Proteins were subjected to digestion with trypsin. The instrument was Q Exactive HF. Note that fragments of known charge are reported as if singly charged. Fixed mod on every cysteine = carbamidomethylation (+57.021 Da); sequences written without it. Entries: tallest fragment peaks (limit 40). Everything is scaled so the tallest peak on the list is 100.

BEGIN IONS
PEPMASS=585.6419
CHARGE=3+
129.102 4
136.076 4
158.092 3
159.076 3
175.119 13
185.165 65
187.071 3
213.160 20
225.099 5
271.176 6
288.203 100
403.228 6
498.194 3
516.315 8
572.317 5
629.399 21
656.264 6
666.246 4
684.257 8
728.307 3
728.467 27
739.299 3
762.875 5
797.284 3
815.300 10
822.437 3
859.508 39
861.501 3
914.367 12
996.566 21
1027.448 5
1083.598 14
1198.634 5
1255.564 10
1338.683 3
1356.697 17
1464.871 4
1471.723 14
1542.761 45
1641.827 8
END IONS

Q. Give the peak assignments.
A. 175.119 [y1+], 288.203 [y2+], 403.228 [y3+], 516.315 [y4+], 629.399 [y5+], 728.467 [y6+], 859.508 [y7+], 996.566 [y8+], 1083.598 [y9+], 1198.634 [y10+], 1356.697 [y12+], 1471.723 [y13+], 1542.761 [y14+], 1641.827 [y15+], 213.160 [b2+], 1027.448 [b10+], 158.092 [y1-NH3+], 271.176 [y2-NH3+], 1338.683 [y12-H2O+], 762.875 [y14-H2O++], 185.165 [a2+], 159.076 [int. GT], 187.071 [int. AD], 225.099 [int. SH]

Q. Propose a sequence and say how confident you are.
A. LVADGTDSHMVLLDLR
Match confidence: confident, 99%